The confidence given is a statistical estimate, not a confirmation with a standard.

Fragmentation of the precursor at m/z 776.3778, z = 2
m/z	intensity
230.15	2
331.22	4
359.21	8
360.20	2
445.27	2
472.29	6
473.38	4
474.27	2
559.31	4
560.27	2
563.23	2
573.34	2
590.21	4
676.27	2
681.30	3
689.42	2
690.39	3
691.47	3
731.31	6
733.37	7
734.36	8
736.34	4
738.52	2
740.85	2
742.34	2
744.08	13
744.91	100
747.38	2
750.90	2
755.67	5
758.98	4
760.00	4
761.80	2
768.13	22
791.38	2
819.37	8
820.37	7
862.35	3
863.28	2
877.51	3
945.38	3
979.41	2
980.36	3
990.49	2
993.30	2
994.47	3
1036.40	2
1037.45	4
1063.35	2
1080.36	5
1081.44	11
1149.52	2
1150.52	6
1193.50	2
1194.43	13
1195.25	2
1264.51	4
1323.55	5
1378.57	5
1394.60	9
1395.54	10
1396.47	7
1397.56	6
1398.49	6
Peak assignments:
768.13 → parent-NH3²⁺
819.37 → b5
359.21 → b1
733.37 → y6
472.29 → b2
1080.36 → y9
559.31 → b3
331.22 → a1
690.39 → b4
862.35 → y7
979.41 → b6
1193.50 → y10
1036.40 → b7
1149.52 → b8
360.20 → b1 13C
Rank 1: [TMT6plex]-ELSMEC[Carbamidomethyl]GLNNR
Probability: 99%
Modifications: a TMT 6/10/11-plex tag on the N-terminus and carbamidomethylation on C6 | Elemental formula: C59[13C]4H107N18[15N]O22S2 | Monoisotopic mass: 1550.7384 Da | Taxon: Homo sapiens | Measured neutral mass: 1550.741 Da | Residues the ladder does not order: N9-R11

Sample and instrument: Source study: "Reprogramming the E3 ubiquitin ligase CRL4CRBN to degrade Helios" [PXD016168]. The sample is from Homo sapiens. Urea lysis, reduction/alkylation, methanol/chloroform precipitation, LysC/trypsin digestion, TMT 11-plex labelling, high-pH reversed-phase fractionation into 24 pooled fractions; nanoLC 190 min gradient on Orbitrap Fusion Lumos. The sample: run type: fraction series; strain: Jurkat; material: cells; health: T-cell acute lymphoblastic leukemia cell line; time: 4 hours; tmt channels: vehicle (DMSO) x3, ALV1 1 µM, ALV2 1 µM; fraction: 5. The digesting enzyme was trypsin. Instrument used: Orbitrap Fusion Lumos. Fragmentation used: CID. Fragments were measured at unit resolution, so match them within 0.5 m/z.